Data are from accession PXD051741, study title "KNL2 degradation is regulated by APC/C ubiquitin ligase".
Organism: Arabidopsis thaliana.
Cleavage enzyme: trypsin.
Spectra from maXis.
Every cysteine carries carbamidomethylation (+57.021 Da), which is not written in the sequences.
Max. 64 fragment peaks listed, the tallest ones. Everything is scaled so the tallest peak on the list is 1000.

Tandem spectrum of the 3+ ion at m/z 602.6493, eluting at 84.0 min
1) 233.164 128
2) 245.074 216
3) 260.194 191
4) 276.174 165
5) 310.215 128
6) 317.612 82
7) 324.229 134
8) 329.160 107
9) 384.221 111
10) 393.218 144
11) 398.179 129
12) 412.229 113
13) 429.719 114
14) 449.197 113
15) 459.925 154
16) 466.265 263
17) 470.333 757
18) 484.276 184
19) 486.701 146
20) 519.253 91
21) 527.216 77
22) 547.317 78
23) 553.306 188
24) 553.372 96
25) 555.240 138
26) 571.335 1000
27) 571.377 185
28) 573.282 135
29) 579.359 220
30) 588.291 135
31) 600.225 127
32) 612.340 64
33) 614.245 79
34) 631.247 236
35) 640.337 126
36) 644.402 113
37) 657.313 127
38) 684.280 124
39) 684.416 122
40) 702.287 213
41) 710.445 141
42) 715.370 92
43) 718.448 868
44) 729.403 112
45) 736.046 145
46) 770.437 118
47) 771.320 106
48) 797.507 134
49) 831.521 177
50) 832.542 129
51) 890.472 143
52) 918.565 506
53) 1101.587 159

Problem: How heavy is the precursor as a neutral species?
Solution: It is 1804.926 Da, since (m/z − 1.00728) × 3 gives that value.

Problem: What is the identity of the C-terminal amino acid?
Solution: K = lysine.

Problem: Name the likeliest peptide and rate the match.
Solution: SDELDAAWSLFTPLLK
Probability: 0.99
Alternatives: none

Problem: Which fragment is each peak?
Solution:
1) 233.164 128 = unknown
2) 245.074 216 = unknown
3) 260.194 191 = y2
4) 276.174 165 = unknown
5) 310.215 128 = unknown
6) 317.612 82 = unknown
7) 324.229 134 = unknown
8) 329.160 107 = internal AAW
9) 384.221 111 = unknown
10) 393.218 144 = unknown
11) 398.179 129 = unknown
12) 412.229 113 = unknown
13) 429.719 114 = unknown
14) 449.197 113 = unknown
15) 459.925 154 = unknown
16) 466.265 263 = unknown
17) 470.333 757 = y4
18) 484.276 184 = unknown
19) 486.701 146 = unknown
20) 519.253 91 = unknown
21) 527.216 77 = unknown
22) 547.317 78 = unknown
23) 553.306 188 = unknown
24) 553.372 96 = y5-H2O
25) 555.240 138 = unknown
26) 571.335 1000 = unknown
27) 571.377 185 = y5
28) 573.282 135 = unknown
29) 579.359 220 = unknown
30) 588.291 135 = unknown
31) 600.225 127 = unknown
32) 612.340 64 = unknown
33) 614.245 79 = unknown
34) 631.247 236 = b6
35) 640.337 126 = unknown
36) 644.402 113 = unknown
37) 657.313 127 = unknown
38) 684.280 124 = b7-H2O
39) 684.416 122 = unknown
40) 702.287 213 = b7
41) 710.445 141 = unknown
42) 715.370 92 = unknown
43) 718.448 868 = y6
44) 729.403 112 = y13-NH3²⁺
45) 736.046 145 = unknown
46) 770.437 118 = unknown
47) 771.320 106 = unknown
48) 797.507 134 = unknown
49) 831.521 177 = y7
50) 832.542 129 = unknown
51) 890.472 143 = unknown
52) 918.565 506 = y8
53) 1101.587 159 = unknown

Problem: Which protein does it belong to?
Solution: Glucose-6-phosphate 1-dehydrogenase 2, chloroplastic (G6PD2, Q9FY99), residues 541 to 556 (shared; other genes: 1).

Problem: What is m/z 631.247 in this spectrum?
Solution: m/z 631.247 represents b6, namely the first 6 residues (SDELDA), charge 1+.